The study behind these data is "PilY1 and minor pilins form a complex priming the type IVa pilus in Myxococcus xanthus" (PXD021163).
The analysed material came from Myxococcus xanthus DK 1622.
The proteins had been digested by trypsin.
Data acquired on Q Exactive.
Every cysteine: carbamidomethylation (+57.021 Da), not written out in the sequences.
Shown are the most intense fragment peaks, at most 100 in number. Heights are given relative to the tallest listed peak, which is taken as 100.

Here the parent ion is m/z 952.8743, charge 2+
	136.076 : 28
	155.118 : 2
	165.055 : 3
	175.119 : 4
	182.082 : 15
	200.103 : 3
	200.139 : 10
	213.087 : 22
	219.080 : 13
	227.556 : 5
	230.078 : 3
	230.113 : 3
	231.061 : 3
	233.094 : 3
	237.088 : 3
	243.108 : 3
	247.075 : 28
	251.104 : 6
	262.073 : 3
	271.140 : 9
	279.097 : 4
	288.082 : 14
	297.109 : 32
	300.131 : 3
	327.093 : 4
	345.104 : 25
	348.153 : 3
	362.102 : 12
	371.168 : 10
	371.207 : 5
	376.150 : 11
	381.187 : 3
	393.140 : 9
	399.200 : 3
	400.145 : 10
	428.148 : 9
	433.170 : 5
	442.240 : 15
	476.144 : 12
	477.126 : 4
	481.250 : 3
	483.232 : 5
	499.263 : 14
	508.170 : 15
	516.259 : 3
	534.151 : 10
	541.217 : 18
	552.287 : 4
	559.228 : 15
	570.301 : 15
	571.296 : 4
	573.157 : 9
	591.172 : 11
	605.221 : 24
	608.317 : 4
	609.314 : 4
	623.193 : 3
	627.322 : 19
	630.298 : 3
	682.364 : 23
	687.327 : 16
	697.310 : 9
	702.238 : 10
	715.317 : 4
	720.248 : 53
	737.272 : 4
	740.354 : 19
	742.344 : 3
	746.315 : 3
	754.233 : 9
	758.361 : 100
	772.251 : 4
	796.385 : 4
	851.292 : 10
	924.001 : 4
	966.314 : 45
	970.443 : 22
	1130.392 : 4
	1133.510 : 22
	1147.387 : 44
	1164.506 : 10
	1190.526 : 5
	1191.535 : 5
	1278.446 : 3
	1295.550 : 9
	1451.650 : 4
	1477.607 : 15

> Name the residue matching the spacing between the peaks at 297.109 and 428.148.
Peak-to-peak difference 131.039; matches methionine (M), residue mass 131.040.

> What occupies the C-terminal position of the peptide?
Tyrosine, symbol Y.

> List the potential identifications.
#1 AKGGGAGAGMPDYGGDDMDY	high

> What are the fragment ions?
136.076	imm Y
182.082	y(1)
200.103	int. AGA
200.139	b(2)
213.087	int. PD
219.080	int. DM-CO
230.078	int. GGD
231.061	int. DD
243.108	int. GGGA
247.075	int. DM
279.097	y(2)-H2O
288.082	int. GDD
297.109	y(2)
345.104	int. GGDD
362.102	int. DDM
371.168	b(10)-NH3(2+)
371.207	b(5)
376.150	int. PDY
393.140	int. DYGG
428.148	y(3)
433.170	int. PDYG
442.240	b(6)
477.126	int. DDMD
481.250	b(7)-H2O
499.263	b(7)
552.287	b(8)-H2O
570.301	b(8)
605.221	int. PDYGGD
609.314	b(9)-H2O
627.322	b(9)
740.354	b(10)-H2O
754.233	y(7)-H2O
758.361	b(10)
772.251	y(7)
970.443	b(12)
1133.510	b(13)
1147.387	y(10)
1190.526	b(14)
1191.535	b(14) M+1
1278.446	y(11)
1477.607	b(17)

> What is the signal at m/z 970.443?
It is b(12) at m/z 970.443: the first 12 residues (AKGGGAGAGMPD), charge 1+.

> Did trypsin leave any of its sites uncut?
After K2; 1 in total.